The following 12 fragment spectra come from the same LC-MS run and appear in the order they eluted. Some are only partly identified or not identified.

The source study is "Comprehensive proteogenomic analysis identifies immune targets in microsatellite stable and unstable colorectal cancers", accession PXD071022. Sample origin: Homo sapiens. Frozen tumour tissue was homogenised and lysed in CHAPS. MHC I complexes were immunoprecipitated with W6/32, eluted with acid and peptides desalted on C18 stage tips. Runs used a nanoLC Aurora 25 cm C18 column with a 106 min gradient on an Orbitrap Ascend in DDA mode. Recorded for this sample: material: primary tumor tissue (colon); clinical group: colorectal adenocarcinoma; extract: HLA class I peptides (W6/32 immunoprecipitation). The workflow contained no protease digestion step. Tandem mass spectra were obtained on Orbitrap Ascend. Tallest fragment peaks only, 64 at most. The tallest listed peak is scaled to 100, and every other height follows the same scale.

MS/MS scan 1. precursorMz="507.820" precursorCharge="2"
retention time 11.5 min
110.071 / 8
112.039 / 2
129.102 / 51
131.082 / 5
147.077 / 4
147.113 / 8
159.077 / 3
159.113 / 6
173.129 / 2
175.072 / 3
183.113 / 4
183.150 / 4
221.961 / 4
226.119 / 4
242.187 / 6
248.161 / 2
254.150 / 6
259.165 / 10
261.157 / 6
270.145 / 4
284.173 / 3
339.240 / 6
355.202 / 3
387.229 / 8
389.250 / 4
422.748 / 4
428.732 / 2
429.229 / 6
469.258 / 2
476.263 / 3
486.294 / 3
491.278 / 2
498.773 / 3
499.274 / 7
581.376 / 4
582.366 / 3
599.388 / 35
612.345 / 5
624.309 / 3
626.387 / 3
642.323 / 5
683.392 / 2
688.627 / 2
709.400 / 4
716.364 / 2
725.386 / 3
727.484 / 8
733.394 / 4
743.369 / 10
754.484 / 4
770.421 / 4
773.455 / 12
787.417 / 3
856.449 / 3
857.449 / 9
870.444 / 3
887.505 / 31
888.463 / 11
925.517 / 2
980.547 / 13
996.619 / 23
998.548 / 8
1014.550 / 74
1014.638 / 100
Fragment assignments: 129.102 [y1-H2O]; 147.077 [a2]; 147.113 [y1]; 175.072 [b2]; 261.157 [y2]; 270.145 [b3-H2O]; 389.250 [y3]; 582.366 [y5-NH3]; 599.388 [y5]; 626.387 [b6]; 727.484 [y6]; 754.484 [b7]; 1014.638 [parent]
Best hit: SSLKPIKNK (0.90)

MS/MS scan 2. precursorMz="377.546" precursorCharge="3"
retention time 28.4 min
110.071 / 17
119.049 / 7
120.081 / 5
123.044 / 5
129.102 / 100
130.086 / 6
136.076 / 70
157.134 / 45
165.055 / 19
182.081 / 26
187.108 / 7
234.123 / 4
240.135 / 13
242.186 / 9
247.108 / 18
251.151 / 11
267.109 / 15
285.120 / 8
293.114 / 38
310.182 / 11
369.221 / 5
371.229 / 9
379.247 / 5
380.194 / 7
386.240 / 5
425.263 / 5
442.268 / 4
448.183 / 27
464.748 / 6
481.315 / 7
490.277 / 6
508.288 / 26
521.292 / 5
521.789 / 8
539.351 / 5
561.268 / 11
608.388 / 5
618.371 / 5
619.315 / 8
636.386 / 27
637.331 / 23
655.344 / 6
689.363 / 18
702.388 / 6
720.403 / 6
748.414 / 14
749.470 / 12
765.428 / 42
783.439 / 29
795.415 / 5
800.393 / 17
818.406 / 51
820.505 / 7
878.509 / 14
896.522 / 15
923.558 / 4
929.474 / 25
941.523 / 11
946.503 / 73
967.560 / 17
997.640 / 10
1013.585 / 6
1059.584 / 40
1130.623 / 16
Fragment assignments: 110.071 [Imm-H]; 136.076 [Imm-Y]; 157.134 [a2]; 182.081 [y1]; 242.186 [internal LK]; 251.151 [internal IH]; 267.109 [internal HE]; 293.114 [y2-H2O]; 371.229 [internal LKE]; 379.247 [internal KIH]; 380.194 [internal IHE]; 386.240 [internal KEK]; 442.268 [b4]; 448.183 [y3]; 464.748 [y7-H2O 2+]; 508.288 [internal EKIH]; 521.292 [y8-H2O 2+]; 561.268 [y4]; 689.363 [y5]; 800.393 [y6-H2O]; 818.406 [y6]; 820.505 [b7]; 929.474 [y7-NH3]; 946.503 [y7]; 1059.584 [y8]; 1130.623 [parent]
Best hit: ALKEKIHEY (0.99)

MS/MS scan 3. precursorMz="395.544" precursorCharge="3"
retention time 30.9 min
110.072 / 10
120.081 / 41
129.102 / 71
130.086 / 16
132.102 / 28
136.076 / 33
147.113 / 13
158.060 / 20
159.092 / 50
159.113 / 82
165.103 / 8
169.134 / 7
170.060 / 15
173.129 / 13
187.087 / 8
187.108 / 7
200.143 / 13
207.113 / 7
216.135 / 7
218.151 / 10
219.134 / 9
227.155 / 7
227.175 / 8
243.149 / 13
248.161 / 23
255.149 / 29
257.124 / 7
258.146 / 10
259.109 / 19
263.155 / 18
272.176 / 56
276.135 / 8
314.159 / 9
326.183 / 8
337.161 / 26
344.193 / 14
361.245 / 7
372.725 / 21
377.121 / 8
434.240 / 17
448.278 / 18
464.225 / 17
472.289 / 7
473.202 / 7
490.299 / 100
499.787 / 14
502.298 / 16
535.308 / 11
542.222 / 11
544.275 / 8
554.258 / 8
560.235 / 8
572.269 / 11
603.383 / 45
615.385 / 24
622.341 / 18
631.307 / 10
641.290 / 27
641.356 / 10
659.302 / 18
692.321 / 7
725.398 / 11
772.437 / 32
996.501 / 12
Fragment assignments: 120.081 [Imm-F]; 129.102 [y1-H2O]; 130.086 [y1-NH3]; 147.113 [y1]; 216.135 [b2]; 248.161 [y2]; 361.245 [y3]; 434.240 [b4]; 448.278 [y4]; 535.308 [y5]; 622.341 [y6]
Best hit: KSFAESSSLTK (0.90)

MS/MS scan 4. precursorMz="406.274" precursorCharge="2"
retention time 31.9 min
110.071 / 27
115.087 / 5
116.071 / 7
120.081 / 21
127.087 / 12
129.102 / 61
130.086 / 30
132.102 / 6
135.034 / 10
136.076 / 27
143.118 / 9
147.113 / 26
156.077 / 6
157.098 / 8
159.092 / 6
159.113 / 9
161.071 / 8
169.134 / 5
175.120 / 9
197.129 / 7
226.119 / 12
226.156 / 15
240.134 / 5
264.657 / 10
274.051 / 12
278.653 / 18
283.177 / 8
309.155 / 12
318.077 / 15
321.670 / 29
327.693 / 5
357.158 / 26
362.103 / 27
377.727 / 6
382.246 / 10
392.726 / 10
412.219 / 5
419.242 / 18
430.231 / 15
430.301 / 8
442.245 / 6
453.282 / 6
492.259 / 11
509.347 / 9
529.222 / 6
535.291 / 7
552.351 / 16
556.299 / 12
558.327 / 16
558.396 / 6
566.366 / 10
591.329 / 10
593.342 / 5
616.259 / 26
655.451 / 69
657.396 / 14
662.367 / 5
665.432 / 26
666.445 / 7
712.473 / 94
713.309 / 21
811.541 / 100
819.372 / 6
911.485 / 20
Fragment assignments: 129.102 [a2]; 130.086 [y1-NH3]; 147.113 [y1]; 157.098 [b2]; 226.156 [a3]; 283.177 [internal GPK]; 382.246 [b4]; 430.301 [y4]; 509.347 [internal PKVAL]; 552.351 [b6]; 558.396 [y5]; 655.451 [y6]; 665.432 [b7]; 712.473 [y7]; 811.541 [parent]
Best hit: VGPKVALK (0.99)

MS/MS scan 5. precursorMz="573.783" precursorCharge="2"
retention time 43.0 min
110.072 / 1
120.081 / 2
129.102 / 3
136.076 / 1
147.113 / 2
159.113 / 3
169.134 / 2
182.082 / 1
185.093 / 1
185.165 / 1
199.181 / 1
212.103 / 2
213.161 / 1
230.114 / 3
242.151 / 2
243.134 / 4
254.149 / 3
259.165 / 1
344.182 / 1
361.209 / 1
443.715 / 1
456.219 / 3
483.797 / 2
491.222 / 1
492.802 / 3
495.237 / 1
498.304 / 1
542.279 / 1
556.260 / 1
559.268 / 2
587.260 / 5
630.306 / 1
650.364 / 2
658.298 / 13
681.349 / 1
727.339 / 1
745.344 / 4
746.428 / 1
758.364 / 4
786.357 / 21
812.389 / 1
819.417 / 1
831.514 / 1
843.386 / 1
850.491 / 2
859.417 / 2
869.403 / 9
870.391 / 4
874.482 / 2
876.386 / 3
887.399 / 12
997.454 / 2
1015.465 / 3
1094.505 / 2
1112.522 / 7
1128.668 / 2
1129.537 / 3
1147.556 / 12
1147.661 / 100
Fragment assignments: 242.151 [y2-H2O]; 243.134 [y2-NH3]; 344.182 [y3-NH3]; 361.209 [y3]; 456.219 [b4]; 559.268 [a5]; 587.260 [b5]; 630.306 [a6]; 658.298 [b6]; 758.364 [a7]; 786.357 [b7]; 869.403 [b8-H2O]; 876.386 [y8-NH3]; 887.399 [b8]; 997.454 [b9-H2O]; 1015.465 [b9]
Best hit: RPSDMAQTQL (0.99)

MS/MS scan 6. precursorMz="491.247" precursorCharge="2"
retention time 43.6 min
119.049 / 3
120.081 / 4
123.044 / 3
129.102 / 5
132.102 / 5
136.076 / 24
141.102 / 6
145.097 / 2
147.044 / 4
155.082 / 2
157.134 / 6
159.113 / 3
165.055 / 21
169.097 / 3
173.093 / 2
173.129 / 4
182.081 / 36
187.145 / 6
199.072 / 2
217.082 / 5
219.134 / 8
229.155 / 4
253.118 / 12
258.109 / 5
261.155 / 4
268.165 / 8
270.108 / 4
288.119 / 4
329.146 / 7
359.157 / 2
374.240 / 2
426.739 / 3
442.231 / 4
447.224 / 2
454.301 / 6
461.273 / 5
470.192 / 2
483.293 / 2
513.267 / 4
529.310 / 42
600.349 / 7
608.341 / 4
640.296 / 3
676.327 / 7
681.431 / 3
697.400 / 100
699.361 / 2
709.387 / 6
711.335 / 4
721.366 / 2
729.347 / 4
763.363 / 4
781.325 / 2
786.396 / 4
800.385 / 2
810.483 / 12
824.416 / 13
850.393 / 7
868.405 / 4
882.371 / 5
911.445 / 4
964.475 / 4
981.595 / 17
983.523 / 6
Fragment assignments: 132.102 [y1]; 219.134 [y2]; 676.327 [b6]; 699.361 [b7-CH4SO]; 721.366 [y7]; 763.363 [b7]; 786.396 [b8-CH4SO]; 850.393 [b8]; 868.405 [y8]
Best hit: IM(ox)RAGMSSL (0.70); else IMRAGM(ox)SSL (0.20)
These differ only in where the modification sits.

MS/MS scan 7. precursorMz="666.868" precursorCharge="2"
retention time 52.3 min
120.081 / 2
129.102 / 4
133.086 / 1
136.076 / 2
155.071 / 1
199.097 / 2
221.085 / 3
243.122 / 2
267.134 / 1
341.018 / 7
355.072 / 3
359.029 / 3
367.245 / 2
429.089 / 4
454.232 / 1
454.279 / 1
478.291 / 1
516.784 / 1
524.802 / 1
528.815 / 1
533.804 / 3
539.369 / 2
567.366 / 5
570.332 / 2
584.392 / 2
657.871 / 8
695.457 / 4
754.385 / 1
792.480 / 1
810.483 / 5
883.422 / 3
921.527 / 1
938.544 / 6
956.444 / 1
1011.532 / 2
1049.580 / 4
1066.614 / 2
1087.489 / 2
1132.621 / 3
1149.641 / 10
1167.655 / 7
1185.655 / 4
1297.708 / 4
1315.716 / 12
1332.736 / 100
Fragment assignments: 120.081 [Imm-F]; 267.134 [y2]; 367.245 [b3]; 454.279 [b4]; 524.802 [b9-H2O 2+]; 533.804 [b9 2+]; 539.369 [a5]; 567.366 [b5]; 657.871 [parent-H2O 2+]; 695.457 [b6]; 792.480 [b7-H2O]; 810.483 [b7]; 921.527 [b8-NH3]; 938.544 [b8]; 1049.580 [b9-NH3]; 1066.614 [b9]; 1149.641 [b10-H2O]; 1167.655 [b10]; 1332.736 [parent]
Best hit: RPLSLKDQQTF (0.99)

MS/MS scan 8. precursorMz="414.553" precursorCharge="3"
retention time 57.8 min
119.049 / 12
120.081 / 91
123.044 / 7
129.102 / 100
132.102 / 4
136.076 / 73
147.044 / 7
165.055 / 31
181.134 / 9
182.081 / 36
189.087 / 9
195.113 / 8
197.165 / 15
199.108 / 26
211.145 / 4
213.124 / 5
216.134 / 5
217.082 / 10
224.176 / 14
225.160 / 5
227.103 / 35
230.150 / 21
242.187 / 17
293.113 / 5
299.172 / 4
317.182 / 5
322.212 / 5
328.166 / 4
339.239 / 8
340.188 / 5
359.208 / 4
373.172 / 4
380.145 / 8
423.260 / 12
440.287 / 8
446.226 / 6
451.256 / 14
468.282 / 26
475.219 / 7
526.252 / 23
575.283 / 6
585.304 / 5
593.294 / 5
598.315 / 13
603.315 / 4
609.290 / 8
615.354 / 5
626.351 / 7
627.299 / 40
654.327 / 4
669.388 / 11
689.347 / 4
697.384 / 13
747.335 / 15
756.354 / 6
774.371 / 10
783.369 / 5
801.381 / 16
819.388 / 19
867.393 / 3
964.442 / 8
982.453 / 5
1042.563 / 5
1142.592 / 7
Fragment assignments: 120.081 [Imm-F]; 136.076 [Imm-Y]; 182.081 [y1]; 189.087 [internal SE-CO]; 199.108 [internal PE-CO]; 211.145 [internal LP]; 216.134 [internal KS]; 217.082 [internal SE]; 224.176 [b2-H2O]; 225.160 [b2-NH3]; 227.103 [internal PE]; 230.150 [internal TK]; 242.187 [b2]; 293.113 [y2-H2O]; 299.172 [b5-H2O 2+]; 317.182 [internal TKS]; 322.212 [b3-NH3]; 339.239 [b3]; 340.188 [internal LPE]; 380.145 [y3-H2O]; 440.287 [a4]; 446.226 [internal TKSE]; 451.256 [b4-NH3]; 468.282 [b4]; 475.219 [internal PEFT]; 526.252 [y4]; 603.315 [internal PEFTK]; 609.290 [y5-H2O]; 615.354 [b5]; 627.299 [y5]; 756.354 [y6-H2O]; 774.371 [y6]; 982.453 [y8-H2O]; 1042.563 [b9-H2O]
Best hit: KLPEFTKSEY (0.99)

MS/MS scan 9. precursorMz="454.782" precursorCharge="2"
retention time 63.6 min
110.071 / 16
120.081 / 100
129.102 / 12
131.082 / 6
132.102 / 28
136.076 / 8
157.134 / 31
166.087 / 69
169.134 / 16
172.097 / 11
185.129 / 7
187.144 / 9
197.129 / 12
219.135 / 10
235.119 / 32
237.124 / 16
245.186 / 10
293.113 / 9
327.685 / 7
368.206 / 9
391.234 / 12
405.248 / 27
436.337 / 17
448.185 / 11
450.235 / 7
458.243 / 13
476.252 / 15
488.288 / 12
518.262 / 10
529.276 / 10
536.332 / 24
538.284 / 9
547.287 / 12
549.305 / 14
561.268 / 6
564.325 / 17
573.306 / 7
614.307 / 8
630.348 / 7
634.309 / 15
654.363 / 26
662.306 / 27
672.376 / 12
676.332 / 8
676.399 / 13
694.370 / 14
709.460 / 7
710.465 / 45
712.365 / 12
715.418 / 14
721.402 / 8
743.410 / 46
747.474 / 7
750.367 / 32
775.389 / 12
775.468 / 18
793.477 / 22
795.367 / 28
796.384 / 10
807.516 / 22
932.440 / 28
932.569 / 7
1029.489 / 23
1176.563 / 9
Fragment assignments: 132.102 [y1]; 169.134 [a2]; 185.129 [y2-H2O]; 197.129 [b2]; 405.248 [y8 2+]
Best hit: VPNLPKGAL (0.55); else other (0.45)

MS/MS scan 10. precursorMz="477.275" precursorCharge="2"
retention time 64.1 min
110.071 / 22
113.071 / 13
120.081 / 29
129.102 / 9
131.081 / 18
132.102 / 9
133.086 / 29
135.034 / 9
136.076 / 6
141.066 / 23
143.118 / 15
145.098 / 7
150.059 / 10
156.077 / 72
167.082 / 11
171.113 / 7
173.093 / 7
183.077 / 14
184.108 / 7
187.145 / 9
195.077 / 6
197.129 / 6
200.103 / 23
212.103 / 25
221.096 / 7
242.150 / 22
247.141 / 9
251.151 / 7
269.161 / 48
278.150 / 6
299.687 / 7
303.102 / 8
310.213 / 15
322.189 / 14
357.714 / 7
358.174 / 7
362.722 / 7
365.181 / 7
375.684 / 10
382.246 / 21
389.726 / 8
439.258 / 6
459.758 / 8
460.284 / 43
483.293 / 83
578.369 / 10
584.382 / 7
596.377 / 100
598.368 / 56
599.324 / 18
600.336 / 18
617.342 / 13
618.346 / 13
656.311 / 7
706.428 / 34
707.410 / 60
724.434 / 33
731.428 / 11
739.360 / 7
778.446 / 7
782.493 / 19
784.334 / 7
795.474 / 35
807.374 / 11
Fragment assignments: 110.071 [Imm-H]; 131.081 [a2]; 141.066 [b2-H2O]; 145.098 [internal TA-CO]; 156.077 [y1]; 173.093 [internal TA]; 200.103 [internal AQ]; 212.103 [b3-H2O]; 242.150 [y4 2+]; 251.151 [y2-H2O]; 269.161 [y2]; 358.174 [b4]; 362.722 [y6 2+]; 382.246 [y3]; 389.726 [y7-NH3 2+]; 483.293 [y4]; 578.369 [y5-H2O]; 596.377 [y5]; 706.428 [y6-H2O]; 707.410 [y6-NH3]; 724.434 [y6]; 778.446 [y7-NH3]; 795.474 [y7]
Best hit: GTAQLTLLH (0.99)

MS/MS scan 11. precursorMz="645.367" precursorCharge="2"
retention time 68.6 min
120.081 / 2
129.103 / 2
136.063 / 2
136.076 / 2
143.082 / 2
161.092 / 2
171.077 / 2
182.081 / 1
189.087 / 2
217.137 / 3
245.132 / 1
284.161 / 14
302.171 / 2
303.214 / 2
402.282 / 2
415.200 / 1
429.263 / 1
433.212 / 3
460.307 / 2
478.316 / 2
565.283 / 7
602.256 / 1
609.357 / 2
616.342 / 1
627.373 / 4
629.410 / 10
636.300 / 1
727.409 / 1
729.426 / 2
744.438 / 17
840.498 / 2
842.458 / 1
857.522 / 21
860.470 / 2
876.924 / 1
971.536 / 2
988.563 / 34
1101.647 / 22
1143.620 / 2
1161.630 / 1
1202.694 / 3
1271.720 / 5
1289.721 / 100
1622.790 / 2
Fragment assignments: 129.103 [y1-H2O]; 161.092 [a2]; 171.077 [b2-H2O]; 189.087 [b2]; 217.137 [internal IM-CO]; 245.132 [internal IM]; 284.161 [b3-H2O]; 302.171 [b3]; 303.214 [y2]; 402.282 [y3]; 415.200 [b4-H2O]; 429.263 [y7 2+]; 433.212 [b4]; 629.410 [y5]; 727.409 [y6-NH3]; 744.438 [y6]; 840.498 [y7-NH3]; 857.522 [y7]; 971.536 [y8-NH3]; 988.563 [y8]; 1101.647 [y9]; 1143.620 [b10]; 1202.694 [y10]; 1289.721 [parent]
Best hit: STIMLDNIVRK (0.99)

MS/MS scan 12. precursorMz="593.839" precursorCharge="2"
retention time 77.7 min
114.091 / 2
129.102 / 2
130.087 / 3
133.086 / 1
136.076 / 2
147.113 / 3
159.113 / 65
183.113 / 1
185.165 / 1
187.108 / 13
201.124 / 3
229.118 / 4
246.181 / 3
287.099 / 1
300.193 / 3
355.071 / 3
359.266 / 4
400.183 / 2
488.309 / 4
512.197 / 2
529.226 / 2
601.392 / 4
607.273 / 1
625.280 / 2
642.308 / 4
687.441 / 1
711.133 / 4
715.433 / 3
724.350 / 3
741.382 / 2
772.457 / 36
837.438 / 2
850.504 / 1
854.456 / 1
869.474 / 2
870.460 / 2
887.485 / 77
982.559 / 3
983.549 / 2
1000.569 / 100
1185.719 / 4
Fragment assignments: 129.102 [y1-H2O]; 130.087 [y1-NH3]; 147.113 [y1]; 159.113 [a2]; 187.108 [b2]; 201.124 [internal ID-CO]; 229.118 [internal ID]; 246.181 [y2]; 287.099 [internal DGN]; 300.193 [b3]; 359.266 [y3]; 400.183 [internal IDGN]; 488.309 [y4]; 601.392 [y5]; 715.433 [y6]; 772.457 [y7]; 869.474 [y8-H2O]; 870.460 [y8-NH3]; 887.485 [y8]; 982.559 [y9-H2O]; 983.549 [y9-NH3]; 1000.569 [y9]
Best hit: SVIDGNLELVK (0.99)